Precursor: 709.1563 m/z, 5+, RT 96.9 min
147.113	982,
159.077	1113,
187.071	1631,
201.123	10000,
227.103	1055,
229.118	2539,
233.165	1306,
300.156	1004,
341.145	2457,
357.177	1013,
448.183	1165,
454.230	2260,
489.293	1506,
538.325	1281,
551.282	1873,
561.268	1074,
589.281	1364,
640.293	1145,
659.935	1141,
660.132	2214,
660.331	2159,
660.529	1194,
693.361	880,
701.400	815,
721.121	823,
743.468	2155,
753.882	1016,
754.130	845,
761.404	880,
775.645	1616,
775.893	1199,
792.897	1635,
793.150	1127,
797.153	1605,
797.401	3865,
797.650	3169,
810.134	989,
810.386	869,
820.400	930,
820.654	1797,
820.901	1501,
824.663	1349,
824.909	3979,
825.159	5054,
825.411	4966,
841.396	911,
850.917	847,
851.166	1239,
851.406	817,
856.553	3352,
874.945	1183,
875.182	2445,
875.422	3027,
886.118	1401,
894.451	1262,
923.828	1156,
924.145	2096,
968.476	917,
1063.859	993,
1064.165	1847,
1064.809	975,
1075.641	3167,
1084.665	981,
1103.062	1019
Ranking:
#1 DLQSSNQLSNHIASLFHEDQIYRIDHYLGK (prob. 0.60)
Precursor neutral mass: 3540.745 Da
Matched peaks:
147.113	982 y1,
159.077	1113 ?,
187.071	1631 ?,
201.123	10000 a2,
227.103	1055 ?,
229.118	2539 b2,
233.165	1306 ?,
300.156	1004 ?,
341.145	2457 ?,
357.177	1013 b3,
448.183	1165 ?,
454.230	2260 ?,
489.293	1506 ?,
538.325	1281 ?,
551.282	1873 ?,
561.268	1074 ?,
589.281	1364 ?,
640.293	1145 ?,
659.935	1141 ?,
660.132	2214 ?,
660.331	2159 b12-H2O^2,
660.529	1194 ?,
693.361	880 ?,
701.400	815 ?,
721.121	823 ?,
743.468	2155 ?,
753.882	1016 ?,
754.130	845 ?,
761.404	880 ?,
775.645	1616 ?,
775.893	1199 ?,
792.897	1635 ?,
793.150	1127 ?,
797.153	1605 ?,
797.401	3865 ?,
797.650	3169 ?,
810.134	989 ?,
810.386	869 ?,
820.400	930 ?,
820.654	1797 ?,
820.901	1501 ?,
824.663	1349 ?,
824.909	3979 ?,
825.159	5054 ?,
825.411	4966 y13^2,
841.396	911 ?,
850.917	847 ?,
851.166	1239 ?,
851.406	817 ?,
856.553	3352 ?,
874.945	1183 ?,
875.182	2445 ?,
875.422	3027 ?,
886.118	1401 y22^3,
894.451	1262 ?,
923.828	1156 ?,
924.145	2096 ?,
968.476	917 ?,
1063.859	993 ?,
1064.165	1847 ?,
1064.809	975 ?,
1075.641	3167 ?,
1084.665	981 ?,
1103.062	1019 y18^2

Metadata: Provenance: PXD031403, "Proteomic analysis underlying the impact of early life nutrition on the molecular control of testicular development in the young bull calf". Biological source: Bos taurus. Conditions of this sample: material: testes parenchyma. The digesting enzyme was trypsin. MS instrument: Q Exactive | fragmentation: HCD.